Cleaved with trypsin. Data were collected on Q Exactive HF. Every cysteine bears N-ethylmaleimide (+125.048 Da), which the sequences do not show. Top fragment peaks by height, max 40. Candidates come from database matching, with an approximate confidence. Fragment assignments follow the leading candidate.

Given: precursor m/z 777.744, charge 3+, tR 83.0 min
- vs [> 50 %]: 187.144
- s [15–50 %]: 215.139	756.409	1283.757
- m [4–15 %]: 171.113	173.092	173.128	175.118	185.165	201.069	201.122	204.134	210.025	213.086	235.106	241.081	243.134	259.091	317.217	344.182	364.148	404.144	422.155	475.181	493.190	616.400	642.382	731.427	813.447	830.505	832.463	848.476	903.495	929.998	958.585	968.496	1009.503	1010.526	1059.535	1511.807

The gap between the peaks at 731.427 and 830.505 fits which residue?
Measured gap 99.078 versus residue mass 99.068: a match to valine (V).

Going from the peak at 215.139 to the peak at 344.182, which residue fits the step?
A residue mass of 129.043, that of glutamate (E), matches the observed gap of 129.043.

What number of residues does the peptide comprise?
Peptide length = 20 residues.

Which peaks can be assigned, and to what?
187.144 a2; 215.139 b2; 1283.757 y12; 756.409 y13 2+; 204.134 y2; 1511.807 y13; 404.144 internal-EEY-H2O; 642.382 y12 2+; 317.217 y3; 848.476 y15 2+; 259.091 internal-EE; 235.106 internal-YA; 201.122 internal-LS; 243.134 internal-IE; 173.128 internal-LS-CO; 422.155 internal-EEY; 929.998 y16 2+; 830.505 y8; 344.182 b3; 493.190 internal-EEYA; 958.585 y9; 213.086 internal-PD; 171.113 internal-LG; 364.148 internal-EYA; 616.400 y6; 731.427 y7; 241.081 internal-EE-H2O

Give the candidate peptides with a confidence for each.
TIEEYAICPDLKVDLSVLGK
Match confidence: very high, 99%

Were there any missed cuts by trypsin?
It contains 1, located after K12.

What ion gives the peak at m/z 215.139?
m/z 215.139 represents b2, namely the first 2 residues (TI), charge 1+.

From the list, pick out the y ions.
y2, y3, y6, y7, y8, y9, y12, y13, y15 and y16.